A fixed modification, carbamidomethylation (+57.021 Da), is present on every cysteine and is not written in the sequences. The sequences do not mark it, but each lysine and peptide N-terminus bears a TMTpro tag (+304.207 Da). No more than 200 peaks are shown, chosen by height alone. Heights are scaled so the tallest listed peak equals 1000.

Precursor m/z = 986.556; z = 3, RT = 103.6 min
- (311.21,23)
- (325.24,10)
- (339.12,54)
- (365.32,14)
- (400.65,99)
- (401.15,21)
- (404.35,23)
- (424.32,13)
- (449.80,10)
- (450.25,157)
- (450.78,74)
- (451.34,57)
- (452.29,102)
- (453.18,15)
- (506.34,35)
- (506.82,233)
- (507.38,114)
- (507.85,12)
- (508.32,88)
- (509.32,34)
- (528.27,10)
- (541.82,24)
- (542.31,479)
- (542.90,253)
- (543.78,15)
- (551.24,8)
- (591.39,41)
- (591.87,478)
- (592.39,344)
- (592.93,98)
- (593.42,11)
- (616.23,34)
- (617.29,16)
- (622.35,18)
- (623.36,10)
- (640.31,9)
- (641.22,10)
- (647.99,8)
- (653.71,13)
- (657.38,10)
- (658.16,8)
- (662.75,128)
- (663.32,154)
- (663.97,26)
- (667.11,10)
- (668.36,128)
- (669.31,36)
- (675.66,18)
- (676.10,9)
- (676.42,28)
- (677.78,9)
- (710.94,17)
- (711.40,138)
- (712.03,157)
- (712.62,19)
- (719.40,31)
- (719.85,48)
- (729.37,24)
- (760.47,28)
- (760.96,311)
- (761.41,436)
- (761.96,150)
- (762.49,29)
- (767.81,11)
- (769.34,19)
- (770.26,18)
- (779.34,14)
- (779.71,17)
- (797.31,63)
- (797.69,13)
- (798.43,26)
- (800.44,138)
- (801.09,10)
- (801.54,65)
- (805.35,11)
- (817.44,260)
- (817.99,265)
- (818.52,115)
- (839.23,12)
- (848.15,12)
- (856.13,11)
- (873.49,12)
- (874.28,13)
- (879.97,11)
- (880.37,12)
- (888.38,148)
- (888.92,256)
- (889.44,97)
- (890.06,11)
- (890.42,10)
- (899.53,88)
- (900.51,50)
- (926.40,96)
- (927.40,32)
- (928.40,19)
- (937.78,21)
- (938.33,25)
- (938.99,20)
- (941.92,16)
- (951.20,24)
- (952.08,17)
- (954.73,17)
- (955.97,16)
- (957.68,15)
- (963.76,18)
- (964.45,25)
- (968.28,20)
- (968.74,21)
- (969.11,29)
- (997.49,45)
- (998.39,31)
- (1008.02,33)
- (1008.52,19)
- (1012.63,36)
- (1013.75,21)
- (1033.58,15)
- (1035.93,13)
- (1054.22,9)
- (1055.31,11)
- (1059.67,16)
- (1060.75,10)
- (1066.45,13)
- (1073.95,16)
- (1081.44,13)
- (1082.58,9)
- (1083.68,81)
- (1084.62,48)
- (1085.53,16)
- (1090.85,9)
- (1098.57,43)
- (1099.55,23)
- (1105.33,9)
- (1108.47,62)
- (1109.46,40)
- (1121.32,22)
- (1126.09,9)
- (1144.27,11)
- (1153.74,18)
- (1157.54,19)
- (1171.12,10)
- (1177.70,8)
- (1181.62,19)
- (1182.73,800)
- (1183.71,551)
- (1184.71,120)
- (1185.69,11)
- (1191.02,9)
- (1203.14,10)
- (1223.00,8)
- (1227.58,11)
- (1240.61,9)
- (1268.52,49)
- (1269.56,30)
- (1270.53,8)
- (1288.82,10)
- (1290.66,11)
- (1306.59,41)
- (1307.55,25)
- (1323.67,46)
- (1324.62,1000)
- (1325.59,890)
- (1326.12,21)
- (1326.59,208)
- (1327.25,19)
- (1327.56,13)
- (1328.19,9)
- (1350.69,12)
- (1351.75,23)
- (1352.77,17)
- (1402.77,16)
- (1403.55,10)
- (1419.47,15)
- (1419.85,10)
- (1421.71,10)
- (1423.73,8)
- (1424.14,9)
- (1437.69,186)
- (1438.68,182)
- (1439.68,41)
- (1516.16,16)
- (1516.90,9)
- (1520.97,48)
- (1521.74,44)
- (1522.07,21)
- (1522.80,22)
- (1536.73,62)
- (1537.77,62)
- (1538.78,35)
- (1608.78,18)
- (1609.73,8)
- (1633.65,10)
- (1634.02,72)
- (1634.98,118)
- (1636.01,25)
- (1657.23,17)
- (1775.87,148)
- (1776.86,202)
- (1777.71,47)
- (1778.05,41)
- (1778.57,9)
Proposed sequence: VPDLAVLAVPAAVLPETAEECGK
Confidence in the match: very strong
Alternatives: none close
Modified residues: only the fixed ones; Formula: C120[13C]14H223N27[15N]4O40S; Protein match: Protein acetyltransferase (KY5_7217, A0A291QLA6); Location: 256-278; Taxon: Streptomyces formicae
Explained peaks: 404.35 b1, 450.25 b6++, 506.82 b7++, 508.32 y2, 509.32 y2 iso1, 542.31 b8++, 591.87 b9++, 616.23 b3, 617.29 b3 iso1, 663.32 y9++, 668.36 y3, 669.31 y3 iso1, 711.40 b4-H2O or b12++, 719.40 y10++, 729.37 b4, 761.41 b13++, 797.31 y4, 800.44 b5, 817.99 b14++, 888.92 y14++, 899.53 b6, 900.51 b6 iso1, 926.40 y5, 927.40 y5 iso1, 997.49 y6, 998.39 y6 iso1, 1012.63 b7, 1013.75 b7 iso1, 1083.68 b8, 1084.62 b8 iso1, 1098.57 y7, 1099.55 y7 iso1, 1182.73 b9, 1183.71 b9 iso1, 1306.59 y9-H2O, 1324.62 y9, 1325.59 y9 iso1, 1437.69 y10, 1438.68 y10 iso1, 1520.97 b13, 1536.73 y11, 1537.77 y11 iso1, 1634.02 b14, 1775.87 y14, 1776.86 y14 iso1

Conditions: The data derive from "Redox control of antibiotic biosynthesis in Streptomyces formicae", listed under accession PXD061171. Sample from Streptomyces formicae. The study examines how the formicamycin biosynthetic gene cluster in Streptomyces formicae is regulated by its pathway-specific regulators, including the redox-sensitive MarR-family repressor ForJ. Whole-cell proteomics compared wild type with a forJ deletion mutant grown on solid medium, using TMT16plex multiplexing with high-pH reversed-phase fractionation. Experimental condition: material: whole-cell biomass; medium: SFM agar; time: 5 days growth. Protein digestion was performed with trypsin. Recorded with CID fragmentation (instrument: Orbitrap Eclipse). MS2 resolution: low (0.5 m/z tolerance).